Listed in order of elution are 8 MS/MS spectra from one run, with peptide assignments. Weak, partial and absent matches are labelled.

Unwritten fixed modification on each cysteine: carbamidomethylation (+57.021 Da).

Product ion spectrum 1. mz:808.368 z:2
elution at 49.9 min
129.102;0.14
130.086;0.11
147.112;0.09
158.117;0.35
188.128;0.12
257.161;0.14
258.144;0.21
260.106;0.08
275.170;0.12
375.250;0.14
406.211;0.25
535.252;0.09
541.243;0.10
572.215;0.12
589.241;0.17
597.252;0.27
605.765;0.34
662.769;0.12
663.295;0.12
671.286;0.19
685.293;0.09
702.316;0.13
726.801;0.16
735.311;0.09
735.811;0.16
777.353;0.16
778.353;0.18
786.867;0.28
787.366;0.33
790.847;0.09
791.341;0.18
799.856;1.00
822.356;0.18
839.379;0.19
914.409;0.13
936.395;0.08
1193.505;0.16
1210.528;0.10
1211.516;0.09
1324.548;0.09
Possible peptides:
#1 [+43.0058]-RMEELHNQEMQK (almost certain)
Calculated mass: 1614.7243 Da | From protein: Splicing factor, proline- and glutamine-rich (SFPQ, P23246) | Observed mass: 1614.721 Da
Peak annotations:
y1+: 147.112
y2+: 275.170
y3+: 406.211
y4+: 535.252
y6+: 777.353
y7+: 914.409
b4+: 589.241
b5+: 702.316
b6+: 839.379
b8++: 541.243
b9+: 1210.528
b9++: 605.765
b10++: 671.286
b11++: 735.311
y1-H2O+: 129.102
y1-NH3+: 130.086
y2-H2O+: 257.161
y2-NH3+: 258.144
b4-NH3+: 572.215
b5-NH3+: 685.293
b6-NH3+: 822.356
b7-NH3+: 936.395
b9-NH3+: 1193.505
b9-NH3++: 597.252
b10-NH3+: 1324.548
b10-NH3++: 662.769
b11-NH3++: 726.801
precursor-NH3++: 799.856
internal-MQ: 260.106
b11++ isotope: 735.811

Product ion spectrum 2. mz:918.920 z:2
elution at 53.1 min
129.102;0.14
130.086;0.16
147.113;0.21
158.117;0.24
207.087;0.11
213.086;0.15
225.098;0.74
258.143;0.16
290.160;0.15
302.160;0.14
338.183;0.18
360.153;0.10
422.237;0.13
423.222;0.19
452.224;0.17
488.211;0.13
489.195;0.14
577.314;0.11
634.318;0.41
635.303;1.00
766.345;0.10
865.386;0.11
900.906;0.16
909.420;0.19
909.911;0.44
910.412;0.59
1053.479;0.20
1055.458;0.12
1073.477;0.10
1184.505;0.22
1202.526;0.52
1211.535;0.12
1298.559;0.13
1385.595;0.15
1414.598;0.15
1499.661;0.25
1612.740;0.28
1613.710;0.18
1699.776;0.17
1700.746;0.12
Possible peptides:
#1 HSLNSSSASTTEPDFQ[+0.9840]K (highly likely)
Calculated mass: 1835.8174 Da | From protein: Leucine-rich PPR motif-containing protein, mitochondrial (LRPPRC, P42704) | Observed mass: 1835.825 Da
Peak annotations:
y1+: 147.113
y3+: 423.222
y5+: 635.303
y7+: 865.386
y9+: 1053.479
y11+: 1211.535
y12+: 1298.559
y13+: 1385.595
y14+: 1499.661
y15+: 1612.740
y16+: 1699.776
b2+: 225.098
b3+: 338.183
b4+: 452.224
b11+: 1073.477
b12+: 1202.526
b14+: 1414.598
y1-H2O+: 129.102
y1-NH3+: 130.086
y2-H2O+: 258.143
b2-H2O+: 207.087
b8-H2O+: 766.345
b11-H2O+: 1055.458
b12-H2O+: 1184.505
precursor-H2O++: 909.911
precursor-NH3++: 910.412
internal-PD: 213.086
internal-PDF: 360.153
internal-EPDF: 489.195

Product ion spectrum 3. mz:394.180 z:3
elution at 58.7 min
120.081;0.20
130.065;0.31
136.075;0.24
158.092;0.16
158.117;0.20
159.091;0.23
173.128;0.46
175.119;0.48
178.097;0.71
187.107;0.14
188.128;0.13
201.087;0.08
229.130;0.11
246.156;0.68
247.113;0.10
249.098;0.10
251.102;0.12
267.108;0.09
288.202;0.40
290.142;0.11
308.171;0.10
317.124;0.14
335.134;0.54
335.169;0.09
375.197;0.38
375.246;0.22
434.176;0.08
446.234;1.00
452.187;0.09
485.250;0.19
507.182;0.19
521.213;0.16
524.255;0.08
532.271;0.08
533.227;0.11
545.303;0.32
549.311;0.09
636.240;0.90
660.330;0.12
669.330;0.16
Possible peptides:
#1 [+42.0106]-YEWDVAEAR (almost certain)
Calculated mass: 1179.5197 Da | From protein: Elongation factor 2 (EEF2, P13639) | Observed mass: 1179.518 Da
Peak annotations:
y1+: 175.119
y2+: 246.156
y3+: 375.197
y4+: 446.234
y5+: 545.303
y6+: 660.330
y1-NH3+: 158.092
y2-NH3+: 229.130
internal-AE: 201.087
Imm-Y: 136.075
Imm-W: 159.091

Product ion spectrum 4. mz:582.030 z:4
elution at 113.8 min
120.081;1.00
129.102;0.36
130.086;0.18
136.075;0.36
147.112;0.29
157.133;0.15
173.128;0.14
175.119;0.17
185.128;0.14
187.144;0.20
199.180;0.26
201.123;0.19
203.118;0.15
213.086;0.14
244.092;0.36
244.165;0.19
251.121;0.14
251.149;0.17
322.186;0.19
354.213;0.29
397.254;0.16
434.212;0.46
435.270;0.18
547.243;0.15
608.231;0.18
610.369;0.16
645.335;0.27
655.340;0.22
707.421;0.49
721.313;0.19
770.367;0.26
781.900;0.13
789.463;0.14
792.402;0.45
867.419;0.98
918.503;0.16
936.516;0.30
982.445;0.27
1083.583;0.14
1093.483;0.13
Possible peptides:
#1 ILAHLTGTEFMQ[+0.9840]DPDEEHLK (more likely than not)
#2 ILAHLTGTEFMQDPDEEHLK via the M+1 peak (less likely)
The 1 Da shift has two readings: isotope or deamidation.
From protein: PDZ and LIM domain protein 7 (PDLIM7, Q9NR12) | Observed mass: 2324.091 Da
Peak annotations for the leading candidate:
y1+: 147.112
y3+: 397.254
y5+: 655.340
y6+: 770.367
y7+: 867.419
y7++: 434.212
y8+: 982.445
b4+: 435.270
b9+: 936.516
b10+: 1083.583
y1-H2O+: 129.102
y1-NH3+: 130.086
y9-H2O+: 1093.483
y9-H2O++: 547.243
b8-H2O+: 789.463
b9-H2O+: 918.503
a2+: 199.180
internal-LA-CO: 157.133
internal-LA: 185.128
internal-DP: 213.086
internal-HL: 251.149
internal-LAH: 322.186
internal-PDEEH: 608.231
internal-PDEEHL: 721.313
Imm-F: 120.081

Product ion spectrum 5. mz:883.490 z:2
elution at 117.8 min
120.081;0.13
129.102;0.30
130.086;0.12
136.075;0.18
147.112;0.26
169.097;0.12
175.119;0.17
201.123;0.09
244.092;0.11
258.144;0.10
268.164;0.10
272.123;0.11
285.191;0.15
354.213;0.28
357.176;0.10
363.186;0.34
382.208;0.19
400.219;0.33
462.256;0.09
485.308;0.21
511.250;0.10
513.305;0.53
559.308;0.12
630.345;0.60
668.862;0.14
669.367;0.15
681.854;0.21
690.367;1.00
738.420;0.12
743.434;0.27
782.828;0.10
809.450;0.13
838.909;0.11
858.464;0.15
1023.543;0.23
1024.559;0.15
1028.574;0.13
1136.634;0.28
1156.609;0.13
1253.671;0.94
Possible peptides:
#1 KGVN[+0.9840]LPGAAVDLPAVSEK (highly likely)
Calculated mass: 1764.9622 Da | From protein: Pyruvate kinase PKM (PKM, P14618) | Observed mass: 1764.965 Da
Peak annotations:
y1+: 147.112
y3+: 363.186
y4+: 462.256
y6+: 630.345
y7+: 743.434
y8+: 858.464
y10+: 1028.574
y12+: 1156.609
y13+: 1253.671
b3+: 285.191
b4+: 400.219
b5+: 513.305
b8+: 738.420
b9+: 809.450
b11+: 1023.543
b12+: 1136.634
y1-H2O+: 129.102
y1-NH3+: 130.086
y2-H2O+: 258.144
b2-NH3+: 169.097
b3-NH3+: 268.164
b4-H2O+: 382.208
a5+: 485.308
internal-GVN[+0.9840]: 272.123
internal-AAVD: 357.176
internal-PGAAVD: 511.250

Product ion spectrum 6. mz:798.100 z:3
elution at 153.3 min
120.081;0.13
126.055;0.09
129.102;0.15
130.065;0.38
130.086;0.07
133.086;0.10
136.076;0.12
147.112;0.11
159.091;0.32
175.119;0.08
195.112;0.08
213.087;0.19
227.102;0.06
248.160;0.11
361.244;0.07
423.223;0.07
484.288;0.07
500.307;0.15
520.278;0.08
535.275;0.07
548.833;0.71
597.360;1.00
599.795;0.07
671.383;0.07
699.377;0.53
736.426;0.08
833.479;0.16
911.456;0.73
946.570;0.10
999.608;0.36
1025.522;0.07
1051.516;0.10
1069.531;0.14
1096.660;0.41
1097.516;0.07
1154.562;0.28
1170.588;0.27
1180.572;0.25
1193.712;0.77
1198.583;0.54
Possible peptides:
#1 VREVSQPDWTPPPEVTLVLTK via the M+1 peak (highly likely)
Calculated mass: 2390.2846 Da | From protein: Protein disulfide-isomerase A4 (PDIA4, P13667) | Observed mass: 2391.278 Da (M+1 peak)
Peak annotations:
y1+: 147.112
y2+: 248.160
y3+: 361.244
y9+: 999.608
y9++: 500.307
y10+: 1096.660
y10++: 548.833
y11+: 1193.712
y11++: 597.360
b4+: 484.288
b6+: 699.377
b8+: 911.456
b10+: 1198.583
b10++: 599.795
y1-H2O+: 129.102
y1-NH3+: 130.086
b2-NH3++: 120.081
b10-H2O+: 1180.572
a6+: 671.383
a10+: 1170.588
internal-PP: 195.112
internal-PD: 213.087
internal-PE: 227.102
internal-PPEV: 423.223
internal-PPPEV: 520.278
Imm-W: 159.091

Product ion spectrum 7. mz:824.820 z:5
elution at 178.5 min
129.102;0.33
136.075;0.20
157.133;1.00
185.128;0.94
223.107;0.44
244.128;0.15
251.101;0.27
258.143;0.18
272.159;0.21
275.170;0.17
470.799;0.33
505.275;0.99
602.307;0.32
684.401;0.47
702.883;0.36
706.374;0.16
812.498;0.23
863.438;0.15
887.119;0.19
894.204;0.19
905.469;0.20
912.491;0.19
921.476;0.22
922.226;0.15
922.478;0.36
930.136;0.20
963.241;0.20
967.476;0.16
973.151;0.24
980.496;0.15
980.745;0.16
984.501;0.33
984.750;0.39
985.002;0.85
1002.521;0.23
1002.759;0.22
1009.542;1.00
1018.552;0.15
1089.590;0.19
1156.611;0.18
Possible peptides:
#1 LASYLDKVQALEEANNDLEN[+0.9840]KIQDWYDKKGPAAIQK (about even)
#2 LASYLDKVQALEEANNDLENKIQ[+0.9840]DWYDKKGPAAIQK (less likely)
#3 LASYLDKVQALEEANN[+0.9840]DLENKIQDWYDKKGPAAIQK (less likely)
#4 LASYLDKVQALEEAN[+0.9840]NDLENKIQDWYDKKGPAAIQK (less likely)
These differ only in where the modification sits.
From protein: Keratin, type I cytoskeletal 9 (KRT9, P35527) | Observed mass: 4119.064 Da
Peak annotations for the leading candidate:
y2+: 275.170
y7+: 684.401
y8+: 812.498
y9++: 470.799
y12++: 702.883
y17++: 1002.521
b2+: 185.128
b3+: 272.159
b9+: 1018.552
b10+: 1089.590
y1-H2O+: 129.102
y2-NH3+: 258.143
a2+: 157.133
Imm-Y: 136.075

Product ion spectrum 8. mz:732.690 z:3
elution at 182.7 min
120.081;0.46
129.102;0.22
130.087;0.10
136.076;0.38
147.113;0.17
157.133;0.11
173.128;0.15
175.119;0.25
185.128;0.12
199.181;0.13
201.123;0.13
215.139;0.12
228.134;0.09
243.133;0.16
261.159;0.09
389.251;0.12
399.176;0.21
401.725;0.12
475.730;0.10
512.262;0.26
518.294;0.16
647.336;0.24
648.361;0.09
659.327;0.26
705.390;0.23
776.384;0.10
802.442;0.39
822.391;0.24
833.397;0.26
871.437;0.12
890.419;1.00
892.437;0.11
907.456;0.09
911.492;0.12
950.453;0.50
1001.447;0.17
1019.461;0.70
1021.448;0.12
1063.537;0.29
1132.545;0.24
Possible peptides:
#1 NFHIFYQLLEGGEEETLR via the M+1 peak (highly likely)
Calculated mass: 2194.0695 Da | From protein: Unconventional myosin-Ic (MYO1C, O00159) | Observed mass: 2195.048 Da (M+1 peak)
Peak annotations:
y1+: 175.119
y3+: 389.251
y4+: 518.294
y5+: 647.336
y6+: 776.384
y7+: 833.397
y8+: 890.419
y9+: 1019.461
y10+: 1132.545
b3+: 399.176
b4+: 512.262
b5+: 659.327
b6+: 822.391
b7+: 950.453
b7++: 475.730
b8+: 1063.537
y9-H2O+: 1001.447
internal-TL: 215.139
internal-LE: 243.133
internal-IF: 261.159
Imm-F: 120.081
Imm-Y: 136.076

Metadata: The sample comes from Homo sapiens. Sample details: run type: fraction series; strain: HEK293; material: cells; dose: 250 µg peptide; fraction: 03. Protease used: trypsin. The data were collected using HCD fragmentation.